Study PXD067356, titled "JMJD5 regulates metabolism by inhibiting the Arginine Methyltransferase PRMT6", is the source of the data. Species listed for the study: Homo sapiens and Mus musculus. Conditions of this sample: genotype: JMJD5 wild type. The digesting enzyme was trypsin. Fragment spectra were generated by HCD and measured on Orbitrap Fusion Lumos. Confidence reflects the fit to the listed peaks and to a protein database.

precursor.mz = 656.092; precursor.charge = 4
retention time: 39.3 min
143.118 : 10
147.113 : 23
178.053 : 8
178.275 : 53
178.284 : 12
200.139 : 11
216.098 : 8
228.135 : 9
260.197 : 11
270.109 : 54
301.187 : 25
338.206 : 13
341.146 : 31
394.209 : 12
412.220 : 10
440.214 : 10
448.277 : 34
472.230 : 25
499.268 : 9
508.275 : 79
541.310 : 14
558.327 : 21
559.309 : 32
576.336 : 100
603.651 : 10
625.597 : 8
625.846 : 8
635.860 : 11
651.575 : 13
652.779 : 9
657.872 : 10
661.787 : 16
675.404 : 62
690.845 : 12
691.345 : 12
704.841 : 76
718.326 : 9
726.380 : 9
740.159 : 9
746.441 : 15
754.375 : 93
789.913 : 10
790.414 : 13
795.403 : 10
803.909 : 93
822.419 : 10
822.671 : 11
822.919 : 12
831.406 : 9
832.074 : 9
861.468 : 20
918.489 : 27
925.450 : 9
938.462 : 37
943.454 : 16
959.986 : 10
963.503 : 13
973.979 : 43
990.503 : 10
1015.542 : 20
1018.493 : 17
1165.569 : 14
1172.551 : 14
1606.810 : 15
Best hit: KYTEFDSTVTHVVVPGDAVQSTLK [confident, 99%]
PTMs: none | Molecular formula: C117H185N29O39 | Calculated mass: 2620.3384 Da | Bond coverage: 12 of 23 | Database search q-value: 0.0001 | Protein: BRCA1-associated RING domain protein 1 (BARD1, Q99728) | Organism: Homo sapiens | Observed mass: 2620.339 Da | Order not fixed by the main ion series: K1-T10, H11-V12, S21-T22
Fragment annotation:
147.113 → y1
200.139 → internal VQ-CO
216.098 → internal QS
228.135 → internal VQ
260.197 → y2
270.109 → internal PGD
338.206 → y6++
341.146 → internal PGDA
440.214 → internal PGDAV
448.277 → y4
499.268 → y10-H2O++
508.275 → y10++
558.327 → y5-H2O
559.309 → y5-NH3
576.336 → y5
675.404 → y6
704.841 → b12++
746.441 → y7
754.375 → b13++
795.403 → b14-NH3++
803.909 → b14++
861.468 → y8
918.489 → y9
938.462 → b17++
973.979 → b18++
1015.542 → y10
1172.551 → b10
1606.810 → b14